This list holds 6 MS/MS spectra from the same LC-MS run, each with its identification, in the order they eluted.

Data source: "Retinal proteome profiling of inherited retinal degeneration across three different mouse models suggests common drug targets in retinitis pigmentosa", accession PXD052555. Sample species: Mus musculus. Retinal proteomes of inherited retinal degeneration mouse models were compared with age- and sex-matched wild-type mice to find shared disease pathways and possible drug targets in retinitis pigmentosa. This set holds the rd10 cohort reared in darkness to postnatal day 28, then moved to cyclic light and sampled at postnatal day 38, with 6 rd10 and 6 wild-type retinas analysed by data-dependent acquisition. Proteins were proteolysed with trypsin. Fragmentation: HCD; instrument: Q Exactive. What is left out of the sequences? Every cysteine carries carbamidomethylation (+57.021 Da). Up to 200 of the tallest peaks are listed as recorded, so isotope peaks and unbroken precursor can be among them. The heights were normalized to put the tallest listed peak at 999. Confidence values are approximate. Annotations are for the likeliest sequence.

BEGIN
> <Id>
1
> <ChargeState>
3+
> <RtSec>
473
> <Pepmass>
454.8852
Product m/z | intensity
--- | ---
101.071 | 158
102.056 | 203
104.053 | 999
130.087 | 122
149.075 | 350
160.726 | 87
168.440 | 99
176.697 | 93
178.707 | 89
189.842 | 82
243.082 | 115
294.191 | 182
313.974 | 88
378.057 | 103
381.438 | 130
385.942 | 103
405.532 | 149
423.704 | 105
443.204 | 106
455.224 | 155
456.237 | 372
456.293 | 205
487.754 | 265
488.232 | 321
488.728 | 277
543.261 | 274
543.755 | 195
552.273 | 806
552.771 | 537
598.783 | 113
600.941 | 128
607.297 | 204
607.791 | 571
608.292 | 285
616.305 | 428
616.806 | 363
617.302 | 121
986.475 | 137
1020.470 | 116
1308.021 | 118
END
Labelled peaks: y4²⁺ = 294.191, y7²⁺ = 487.754, y8²⁺ = 552.273, y9²⁺ = 616.305, y1-NH3 = 130.087, y8-H2O²⁺ = 543.261, y8-NH3²⁺ = 543.755, y9-H2O²⁺ = 607.297, y9-NH3²⁺ = 607.791, b2-NH3 = 243.082, imm. Q = 101.071, imm. E = 102.056, imm. M = 104.053, y8²⁺ M+1 = 552.771, y9-NH3²⁺ M+1 = 608.292, y9²⁺ M+1 = 616.806, y9²⁺ M+2 = 617.302
Sequence: MQEEEEQRRK 0.90
Calculated monoisotopic mass: 1361.6358 Da
Precursor mass error: -1.5 ppm
Observed mass: 1361.634 Da
Stretches of unproven order: Q7-K10

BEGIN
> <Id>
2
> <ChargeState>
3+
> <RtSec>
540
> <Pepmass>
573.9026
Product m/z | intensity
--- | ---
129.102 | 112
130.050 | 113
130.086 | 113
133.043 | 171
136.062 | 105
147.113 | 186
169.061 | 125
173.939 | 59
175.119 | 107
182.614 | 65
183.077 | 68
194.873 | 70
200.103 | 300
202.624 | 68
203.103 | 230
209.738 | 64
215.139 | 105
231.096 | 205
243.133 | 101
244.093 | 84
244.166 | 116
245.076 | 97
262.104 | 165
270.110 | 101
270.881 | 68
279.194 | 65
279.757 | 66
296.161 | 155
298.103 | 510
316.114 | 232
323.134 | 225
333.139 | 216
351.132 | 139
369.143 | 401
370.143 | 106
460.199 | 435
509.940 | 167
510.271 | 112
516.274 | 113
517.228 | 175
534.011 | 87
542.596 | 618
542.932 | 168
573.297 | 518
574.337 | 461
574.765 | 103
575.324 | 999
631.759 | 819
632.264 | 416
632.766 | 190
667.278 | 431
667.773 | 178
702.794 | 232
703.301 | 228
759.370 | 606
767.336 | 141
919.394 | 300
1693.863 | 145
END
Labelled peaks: y1 = 147.113, y7 = 767.336, y9²⁺ = 517.228, y12²⁺ = 631.759, y13²⁺ = 667.278, y14²⁺ = 702.794, b3 = 316.114, y1-H2O = 129.102, y1-NH3 = 130.086, b2-H2O = 169.061, b3-H2O = 298.103, b4-H2O = 369.143, int AAG = 200.103, b4-H2O M+1 = 370.143, y12²⁺ M+1 = 632.264, y12²⁺ M+2 = 632.766, y14²⁺ M+1 = 703.301
Sequence: EGEAAGGDHETESTSDK 0.90
Calculated monoisotopic mass: 1718.6867 Da
Precursor mass error: -0.4 ppm
Protein's organism: Mus musculus
Observed mass: 1718.686 Da
Stretches of unproven order: E1-E3, G6-D8, H9-E10, T11-D16

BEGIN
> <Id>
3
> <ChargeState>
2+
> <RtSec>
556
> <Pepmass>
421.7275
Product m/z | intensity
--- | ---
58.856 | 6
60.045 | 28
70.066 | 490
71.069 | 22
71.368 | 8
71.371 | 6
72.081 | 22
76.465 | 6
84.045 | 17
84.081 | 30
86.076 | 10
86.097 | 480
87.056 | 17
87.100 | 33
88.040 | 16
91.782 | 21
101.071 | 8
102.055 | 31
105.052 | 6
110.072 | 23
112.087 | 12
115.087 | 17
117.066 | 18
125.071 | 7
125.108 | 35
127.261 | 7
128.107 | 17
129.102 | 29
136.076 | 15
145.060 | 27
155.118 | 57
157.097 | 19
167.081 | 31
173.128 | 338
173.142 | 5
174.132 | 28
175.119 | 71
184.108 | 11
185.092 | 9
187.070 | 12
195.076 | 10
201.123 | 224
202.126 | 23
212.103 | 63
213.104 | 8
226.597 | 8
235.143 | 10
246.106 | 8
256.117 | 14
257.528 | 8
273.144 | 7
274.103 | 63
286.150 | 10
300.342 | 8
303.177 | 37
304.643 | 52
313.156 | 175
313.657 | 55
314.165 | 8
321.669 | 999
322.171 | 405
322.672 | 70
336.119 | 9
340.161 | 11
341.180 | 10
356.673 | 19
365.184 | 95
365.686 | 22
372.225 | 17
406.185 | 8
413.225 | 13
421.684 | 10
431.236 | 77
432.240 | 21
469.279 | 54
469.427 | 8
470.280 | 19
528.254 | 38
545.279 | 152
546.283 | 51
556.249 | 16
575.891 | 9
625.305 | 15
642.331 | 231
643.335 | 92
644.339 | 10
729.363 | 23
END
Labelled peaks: y1 = 175.119, y2 = 303.177, y3 = 431.236, y4 = 545.279, y4²⁺ = 273.144, y5 = 642.331, y5²⁺ = 321.669, y6 = 729.363, y6²⁺ = 365.184, b2 = 201.123, y2-NH3 = 286.150, y3-H2O = 413.225, y4-NH3 = 528.254, y5-NH3 = 625.305, y5-NH3²⁺ = 313.156, y6-NH3²⁺ = 356.673, a2 = 173.128, int SP-CO = 157.097, int SP-H2O = 167.081, int PN-CO = 184.108, int SP = 185.092, int PN = 212.103, int PNQ = 340.161, imm. S = 60.045, imm. P = 70.066, imm. Q-NH3 = 84.045, imm. L/I = 86.097, imm. N = 87.056, imm. Q = 101.071, imm. R-NH3 = 112.087, imm. P M+1 = 71.069, imm. L/I M+1 = 87.100, a2 M+1 = 174.132, b2 M+1 = 202.126, int PN M+1 = 213.104, y5-NH3²⁺ M+1 = 313.657, y5²⁺ M+1 = 322.171, y5²⁺ M+2 = 322.672, y6²⁺ M+1 = 365.686, y3 M+1 = 432.240, y4 M+1 = 546.283, y5 M+1 = 643.335, y5 M+2 = 644.339
Sequence: LSPNQQR 0.99
Calculated monoisotopic mass: 841.4406 Da
Precursor mass error: -0.2 ppm
Protein's organism: Mus musculus
Observed mass: 841.440 Da
Stretches of unproven order: none

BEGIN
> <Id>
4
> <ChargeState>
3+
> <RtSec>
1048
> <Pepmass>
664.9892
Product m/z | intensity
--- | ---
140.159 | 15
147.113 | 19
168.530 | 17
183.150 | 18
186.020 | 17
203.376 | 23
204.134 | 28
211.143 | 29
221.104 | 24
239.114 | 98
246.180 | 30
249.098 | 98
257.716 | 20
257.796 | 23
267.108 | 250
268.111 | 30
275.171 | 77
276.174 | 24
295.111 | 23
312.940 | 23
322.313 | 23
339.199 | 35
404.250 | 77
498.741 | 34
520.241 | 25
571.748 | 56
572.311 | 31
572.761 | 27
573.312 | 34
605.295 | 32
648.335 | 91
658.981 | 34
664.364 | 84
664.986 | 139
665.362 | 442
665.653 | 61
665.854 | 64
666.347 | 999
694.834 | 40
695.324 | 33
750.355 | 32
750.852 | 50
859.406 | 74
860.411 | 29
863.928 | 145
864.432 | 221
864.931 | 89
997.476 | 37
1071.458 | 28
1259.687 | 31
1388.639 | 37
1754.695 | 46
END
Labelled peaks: y1 = 147.113, y2 = 204.134, y3 = 275.171, y6 = 572.311, y9 = 859.406, y10²⁺ = 498.741, y14 = 1388.639, y14²⁺ = 694.834, y17²⁺ = 863.928, b2 = 267.108, b5 = 605.295, b9 = 997.476, y15-NH3²⁺ = 750.355, b2-H2O = 249.098, b14-H2O²⁺ = 750.852, a2 = 239.114, p-H2O³⁺ = 658.981, p³⁺ = 664.986, int PL-CO = 183.150, int PL = 211.143, int PLQ = 339.199, b2 M+1 = 268.111, y3 M+1 = 276.174, y9 M+1 = 860.411, y17²⁺ M+1 = 864.432, y17²⁺ M+2 = 864.931
Sequence: HEPLQPSAHHSAEPAEAGK 0.90
Calculated monoisotopic mass: 1991.9450 Da
Precursor mass error: +0.4 ppm
Protein's organism: Mus musculus
Observed mass: 1991.946 Da
Stretches of unproven order: H1-E2, P3-Q5, P6-H9, S11-E13, P14-E16

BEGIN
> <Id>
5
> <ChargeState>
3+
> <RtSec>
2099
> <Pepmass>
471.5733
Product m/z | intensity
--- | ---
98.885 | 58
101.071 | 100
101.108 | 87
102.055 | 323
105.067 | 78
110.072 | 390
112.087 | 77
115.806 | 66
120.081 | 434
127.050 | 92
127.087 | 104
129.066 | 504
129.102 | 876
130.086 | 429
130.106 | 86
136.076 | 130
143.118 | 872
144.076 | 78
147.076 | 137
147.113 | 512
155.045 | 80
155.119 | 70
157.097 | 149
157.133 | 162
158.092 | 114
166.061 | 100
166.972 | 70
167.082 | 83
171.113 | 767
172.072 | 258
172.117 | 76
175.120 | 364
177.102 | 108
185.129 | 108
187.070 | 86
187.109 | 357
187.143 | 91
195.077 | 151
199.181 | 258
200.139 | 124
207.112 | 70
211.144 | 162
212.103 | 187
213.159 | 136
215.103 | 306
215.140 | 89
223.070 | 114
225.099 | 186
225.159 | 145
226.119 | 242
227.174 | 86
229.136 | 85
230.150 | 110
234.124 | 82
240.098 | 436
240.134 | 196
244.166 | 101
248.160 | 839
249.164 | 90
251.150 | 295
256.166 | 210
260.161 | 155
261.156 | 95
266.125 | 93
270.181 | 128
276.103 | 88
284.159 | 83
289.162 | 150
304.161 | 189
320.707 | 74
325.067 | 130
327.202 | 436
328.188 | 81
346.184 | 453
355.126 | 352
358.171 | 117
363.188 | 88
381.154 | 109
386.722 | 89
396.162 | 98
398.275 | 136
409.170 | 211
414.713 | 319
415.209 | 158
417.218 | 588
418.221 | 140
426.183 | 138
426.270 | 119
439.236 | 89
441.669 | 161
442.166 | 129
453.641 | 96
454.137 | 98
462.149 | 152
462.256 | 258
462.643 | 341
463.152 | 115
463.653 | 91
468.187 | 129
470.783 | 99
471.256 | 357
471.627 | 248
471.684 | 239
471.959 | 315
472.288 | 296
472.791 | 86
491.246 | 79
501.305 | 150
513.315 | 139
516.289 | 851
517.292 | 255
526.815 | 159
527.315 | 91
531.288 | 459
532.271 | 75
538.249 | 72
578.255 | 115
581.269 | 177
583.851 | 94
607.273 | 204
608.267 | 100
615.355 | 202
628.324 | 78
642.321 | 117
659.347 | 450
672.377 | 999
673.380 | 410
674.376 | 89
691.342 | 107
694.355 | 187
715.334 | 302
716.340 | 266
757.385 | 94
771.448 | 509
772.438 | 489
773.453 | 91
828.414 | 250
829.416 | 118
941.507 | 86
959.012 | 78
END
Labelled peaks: y1 = 147.113, y2 = 248.160, y3 = 363.188, y4 = 491.246, y6 = 715.334, y6²⁺ = 358.171, y7 = 828.414, y7²⁺ = 414.713, y8 = 941.507, y11²⁺ = 642.321, y1-H2O = 129.102, y1-NH3 = 130.086, y2-H2O = 230.150, y8-H2O²⁺ = 462.256, b2-H2O = 240.098, b3-H2O = 355.126, a1 = 102.055, int DVL = 328.188, int HQD = 381.154, imm. Q = 101.071, imm. K = 101.108, imm. H = 110.072, y1-H2O M+1 = 130.106, y2 M+1 = 249.164, y6 M+1 = 716.340, y7 M+1 = 829.416
Sequence: EQDVLLSHQDTK 0.99
Calculated monoisotopic mass: 1411.6943 Da
Precursor mass error: +2.6 ppm
Protein's organism: Mus musculus
Observed mass: 1411.698 Da
Stretches of unproven order: Q2-V4, S7-H8
Probable second peptide in the scan: AVVGVVAGGGR [z=2] - b2 = 171.113, y1 = 175.120, b3 = 270.181, y3 = 289.162, b4 = 327.202, y4 = 346.184, y5 = 417.218, b5 = 426.270, y6 = 516.289, y7 = 615.355, y8 = 672.377, y9 = 771.448

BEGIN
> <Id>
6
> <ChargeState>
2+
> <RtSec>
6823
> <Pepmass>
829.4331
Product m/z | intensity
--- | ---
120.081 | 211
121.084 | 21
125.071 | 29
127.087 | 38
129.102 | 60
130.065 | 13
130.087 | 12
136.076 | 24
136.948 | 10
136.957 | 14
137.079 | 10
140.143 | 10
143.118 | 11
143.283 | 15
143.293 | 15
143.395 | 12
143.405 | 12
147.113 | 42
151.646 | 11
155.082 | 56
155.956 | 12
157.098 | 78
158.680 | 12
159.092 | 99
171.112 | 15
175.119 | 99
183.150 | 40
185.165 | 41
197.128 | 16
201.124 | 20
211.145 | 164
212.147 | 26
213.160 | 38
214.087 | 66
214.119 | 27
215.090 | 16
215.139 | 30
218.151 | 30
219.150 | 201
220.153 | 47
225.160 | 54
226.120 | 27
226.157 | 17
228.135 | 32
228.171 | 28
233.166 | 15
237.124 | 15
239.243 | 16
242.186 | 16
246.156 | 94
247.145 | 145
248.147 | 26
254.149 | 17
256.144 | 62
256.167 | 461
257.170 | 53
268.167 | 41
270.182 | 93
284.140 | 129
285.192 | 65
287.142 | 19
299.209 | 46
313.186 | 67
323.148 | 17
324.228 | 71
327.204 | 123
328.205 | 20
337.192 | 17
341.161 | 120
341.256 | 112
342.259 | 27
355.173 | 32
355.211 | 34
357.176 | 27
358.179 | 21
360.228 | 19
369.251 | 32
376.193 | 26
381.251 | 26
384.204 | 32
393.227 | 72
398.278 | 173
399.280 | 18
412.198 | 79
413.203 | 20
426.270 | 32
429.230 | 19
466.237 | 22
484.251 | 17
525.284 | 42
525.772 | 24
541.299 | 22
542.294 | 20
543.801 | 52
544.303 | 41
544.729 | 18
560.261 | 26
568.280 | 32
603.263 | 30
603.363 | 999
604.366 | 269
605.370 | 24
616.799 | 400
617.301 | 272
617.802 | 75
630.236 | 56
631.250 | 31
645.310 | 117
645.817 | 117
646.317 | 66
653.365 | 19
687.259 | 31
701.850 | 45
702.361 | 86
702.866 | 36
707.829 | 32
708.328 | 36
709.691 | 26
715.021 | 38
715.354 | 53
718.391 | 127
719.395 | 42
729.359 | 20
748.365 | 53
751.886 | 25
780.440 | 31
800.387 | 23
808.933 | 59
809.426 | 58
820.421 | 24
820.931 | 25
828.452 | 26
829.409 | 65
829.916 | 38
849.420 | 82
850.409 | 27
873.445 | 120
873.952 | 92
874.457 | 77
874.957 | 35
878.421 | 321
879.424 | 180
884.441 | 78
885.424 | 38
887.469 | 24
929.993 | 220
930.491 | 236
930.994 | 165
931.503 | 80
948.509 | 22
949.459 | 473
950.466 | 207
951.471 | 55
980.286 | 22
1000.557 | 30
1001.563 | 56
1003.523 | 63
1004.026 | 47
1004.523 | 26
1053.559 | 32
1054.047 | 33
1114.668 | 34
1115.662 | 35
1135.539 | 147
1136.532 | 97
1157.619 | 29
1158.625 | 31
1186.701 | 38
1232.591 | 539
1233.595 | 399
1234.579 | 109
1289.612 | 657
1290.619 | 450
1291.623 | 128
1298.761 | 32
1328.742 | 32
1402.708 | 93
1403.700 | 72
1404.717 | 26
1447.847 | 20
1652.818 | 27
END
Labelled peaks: y1 = 175.119, y2 = 246.156, y3 = 393.227, y5 = 603.363, y6 = 718.391, y7 = 878.421, y8 = 949.459, y9 = 1135.539, y10 = 1232.591, y10²⁺ = 616.799, y11 = 1289.612, y11²⁺ = 645.310, y12 = 1402.708, y12²⁺ = 701.850, b2 = 157.098, b3 = 256.167, b4 = 369.251, b5 = 426.270, b8 = 780.440, a2 = 129.102, a3 = 228.171, a4 = 341.256, a5 = 398.278, p-H2O²⁺ = 820.421, int GP-CO = 127.087, int LG-CO = 143.118, int GP = 155.082, int LG = 171.112, int PI-CO = 183.150, int VL-CO = 185.165, int PI = 211.145, int VL = 213.160, int PW-CO = 256.144, int LGP = 268.167, int GVL = 270.182, int PW = 284.140, int GVLG = 327.204, int GPW = 341.161, int GPWA = 412.198, int PWACD = 630.236, imm. F = 120.081, imm. W = 159.092, imm. F M+1 = 121.084, int PI M+1 = 212.147, b3 M+1 = 257.170, int GVLG M+1 = 328.205, a4 M+1 = 342.259, a5 M+1 = 399.280, int GPWA M+1 = 413.203, y5 M+1 = 604.366, y5 M+2 = 605.370, y10²⁺ M+1 = 617.301, y10²⁺ M+2 = 617.802, y11²⁺ M+1 = 645.817, y11²⁺ M+2 = 646.317, y6 M+1 = 719.395, y7 M+1 = 879.424, y8 M+1 = 950.466, y8 M+2 = 951.471, y10 M+1 = 1233.595, y11 M+1 = 1290.619, y11 M+2 = 1291.623, y12 M+1 = 1403.700
Sequence: VGVLGPWACDPIFAR 0.99
Calculated monoisotopic mass: 1656.8446 Da
Precursor mass error: +4.2 ppm
Protein's organism: Mus musculus
Observed mass: 1656.852 Da
Stretches of unproven order: V1-G2, P11-I12